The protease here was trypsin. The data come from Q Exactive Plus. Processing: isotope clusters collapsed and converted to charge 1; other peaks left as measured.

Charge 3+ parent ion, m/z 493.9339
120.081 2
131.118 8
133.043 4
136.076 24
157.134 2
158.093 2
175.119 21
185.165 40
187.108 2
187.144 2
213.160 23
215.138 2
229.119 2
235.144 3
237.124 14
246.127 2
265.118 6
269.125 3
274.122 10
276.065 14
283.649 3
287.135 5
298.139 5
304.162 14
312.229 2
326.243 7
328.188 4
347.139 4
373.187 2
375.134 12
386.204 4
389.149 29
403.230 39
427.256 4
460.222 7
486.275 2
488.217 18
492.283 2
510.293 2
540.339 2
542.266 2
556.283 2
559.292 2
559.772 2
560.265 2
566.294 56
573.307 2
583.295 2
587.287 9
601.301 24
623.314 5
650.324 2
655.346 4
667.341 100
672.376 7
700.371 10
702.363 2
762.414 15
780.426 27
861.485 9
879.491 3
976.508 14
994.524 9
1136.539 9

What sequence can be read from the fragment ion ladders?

Converting the precursor at m/z 493.9339 (3+) to neutral mass gives 1478.780 Da.

y ladder, read from the C-terminal end, beginning with water plus a proton (19.018):
y1 175.119: +156.101 = R
y2 304.162: +129.043 = E
y3 403.230: +99.068 = V
y4 566.294: +163.064 = Y
y5 667.341: +101.047 = T
y6 780.426: +113.085 = L/I
y7 879.491: +99.065 = V
y8 994.524: +115.033 = D
Spacing between the final y ion and MH+: 485.26 = residues left unassigned

Series: b; read from: N-terminus; start: a proton (1.007):
b2 213.160: +212.153 = a gap that may be L/I + V (this step gives no order)
b3 326.243: +113.083 = L/I
b4 486.275: +160.032 = C(+57.02)
b5 601.301: +115.026 = D
b6 700.371: +99.070 = V

These steps get as far as (212.153 Da)LC[+57.0215]DVLTYVER, leaving the gaps open. Any L could be I.

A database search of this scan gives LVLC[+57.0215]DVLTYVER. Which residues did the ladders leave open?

- LV: calculated 212.152, observed 212.153
Peptide mass: 1478.780 Da (calculated).

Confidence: 0.99
What each peak is: 175.119 = y1, 304.162 = y2, 403.230 = y3, 566.294 = y4, 283.649 = y4²⁺, 667.341 = y5, 780.426 = y6, 879.491 = y7, 994.524 = y8, 213.160 = b2, 326.243 = b3, 486.275 = b4, 601.301 = b5, 700.371 = b6, 158.093 = y1-NH3, 287.135 = y2-NH3, 386.204 = y3-NH3, 762.414 = y6-H2O, 861.485 = y7-H2O, 976.508 = y8-H2O, 1136.539 = y9-H2O, 583.295 = b5-H2O, 185.165 = a2, 573.307 = a5, 672.376 = a6, 187.144 = int(LT-CO), 215.138 = int(LT), 229.119 = int(VE), 237.124 = int(TY-CO), 246.127 = int(LC[+57.0215]-CO), 265.118 = int(TY), 274.122 = int(LC[+57.0215]), 276.065 = int(C[+57.0215]D), 328.188 = int(DVL), 375.134 = int(C[+57.0215]DV), 389.149 = int(LC[+57.0215]D), 488.217 = int(VLC[+57.0215]D), 133.043 = imm C(cam), 136.076 = imm Y